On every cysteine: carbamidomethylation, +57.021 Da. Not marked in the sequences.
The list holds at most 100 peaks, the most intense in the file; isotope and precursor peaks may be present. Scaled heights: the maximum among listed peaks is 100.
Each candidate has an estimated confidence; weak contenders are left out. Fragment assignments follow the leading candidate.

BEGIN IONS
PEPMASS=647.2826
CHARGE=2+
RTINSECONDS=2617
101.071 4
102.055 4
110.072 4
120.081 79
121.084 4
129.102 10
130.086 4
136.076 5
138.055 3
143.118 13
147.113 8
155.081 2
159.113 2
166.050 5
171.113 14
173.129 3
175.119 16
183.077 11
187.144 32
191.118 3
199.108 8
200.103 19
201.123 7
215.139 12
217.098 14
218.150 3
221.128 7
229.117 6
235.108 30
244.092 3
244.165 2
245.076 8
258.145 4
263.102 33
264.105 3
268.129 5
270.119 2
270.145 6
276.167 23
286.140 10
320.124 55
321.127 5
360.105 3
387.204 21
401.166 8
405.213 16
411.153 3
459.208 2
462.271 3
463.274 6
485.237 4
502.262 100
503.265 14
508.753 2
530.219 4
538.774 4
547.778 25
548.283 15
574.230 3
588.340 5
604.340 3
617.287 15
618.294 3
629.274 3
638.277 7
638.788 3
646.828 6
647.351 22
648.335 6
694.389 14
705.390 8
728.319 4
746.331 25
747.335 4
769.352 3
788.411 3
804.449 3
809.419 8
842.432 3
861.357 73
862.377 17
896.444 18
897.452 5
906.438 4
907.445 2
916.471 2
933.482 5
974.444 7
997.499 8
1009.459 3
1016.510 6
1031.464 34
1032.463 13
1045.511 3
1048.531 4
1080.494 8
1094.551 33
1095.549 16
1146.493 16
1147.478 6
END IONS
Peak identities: 175.12 (y1 +R), 276.17 (y2 +T), 405.21 (y3 +E), 502.26 (y4 +P), 617.29 (y5 +D), 746.33 (y6 +E), 861.36 (y7 +D), 974.44 (y8 +L), 1031.46 (y9 +G), 1146.49 (y10 +D), 263.10 (b2 +FD), 320.12 (b3 +G), 485.24 (y4-17), 728.32 (y6-18), 530.22 (b5-18), 235.11 (a2), 638.28 (parent-18^2+), 143.12 (GL-28 internal), 171.11 (GL internal), 201.12 (LD-28 internal), 229.12 (LD internal), 245.08 (DE internal), 286.14 (DGL internal), 360.11 (DED internal), 401.17 (DGLD internal), 102.06 (immonium E), 120.08 (immonium F), 121.08 (immonium F M+1), 264.11 (b2 M+1), 321.13 (b3 M+1), 503.27 (y4 M+1), 618.29 (y5 M+1), 747.34 (y6 M+1), 1032.46 (y9 M+1)
Best candidate: FDGLDEDPETR [99%]
Modifications: none
Elemental formula: C54H80N14O23
Calculated mass: 1292.5521 Da
Error: -1.1 ppm
Matched intensity: 57%
Bonds covered: 10 of 10
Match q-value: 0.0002
Source protein: Methylenetetrahydrofolate reductase (metF, A0ABX6ELJ8)
Order not fixed by the main ion series: none

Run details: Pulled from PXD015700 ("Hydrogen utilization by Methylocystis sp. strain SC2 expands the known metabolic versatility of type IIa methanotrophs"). This one is from Methylocystis hydrogenophila. Proteins were digested with trypsin. Run on Q Exactive.